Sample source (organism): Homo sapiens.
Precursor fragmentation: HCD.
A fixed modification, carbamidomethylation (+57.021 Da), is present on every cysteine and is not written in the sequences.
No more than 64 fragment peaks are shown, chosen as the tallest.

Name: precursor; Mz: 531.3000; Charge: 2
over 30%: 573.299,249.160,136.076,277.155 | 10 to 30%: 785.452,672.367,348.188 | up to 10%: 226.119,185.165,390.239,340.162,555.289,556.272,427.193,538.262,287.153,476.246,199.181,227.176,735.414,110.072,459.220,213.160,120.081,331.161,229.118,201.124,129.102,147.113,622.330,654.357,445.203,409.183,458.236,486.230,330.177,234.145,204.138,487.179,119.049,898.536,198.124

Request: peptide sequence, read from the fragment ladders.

The precursor, m/z 531.3000 with charge state 2+, has neutral mass 1060.585 Da.

The y ions, taken from the C-terminus, build up from water plus a proton (19.018):
y1 147.113: +128.095 = K
y2 234.145: +87.032 = S
y3 348.188: +114.043 = N
y4 476.246: +128.058 = Q
y5 573.299: +97.053 = P
y6 672.367: +99.068 = V
y7 785.452: +113.085 = L/I
y8 898.536: +113.084 = L/I
From the final y ion to the full peptide (MH+): 163.06 = Y

Here is the b series, read from the N-terminus and starting from a proton (1.007):
b2 277.155: +276.148 = possibly L/I + Y (order not shown)
b3 390.239: +113.084 = L/I

The peptide in the match is YIIVPQNSK, at 1060.592 Da by calculation. Caveat: nothing in these steps tells L from I.

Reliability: 0.90
Peak assignments:
573.299	y5
249.160	a2
136.076	imm. Y
277.155	b2
785.452	y7
672.367	y6
348.188	y3
226.119	internal-PQ
185.165	internal-IV-CO
390.239	b3
340.162	internal-PQN
555.289	y5-H2O
556.272	y5-NH3
427.193	internal-PQNS
287.153	y5²⁺
476.246	y4
199.181	internal-II-CO
227.176	internal-II
459.220	y4-NH3
213.160	internal-IV
331.161	y3-NH3
129.102	y1-H2O
147.113	y1
654.357	y6-H2O
458.236	y4-H2O
330.177	y3-H2O
234.145	y2
898.536	y8
198.124	internal-PQ-CO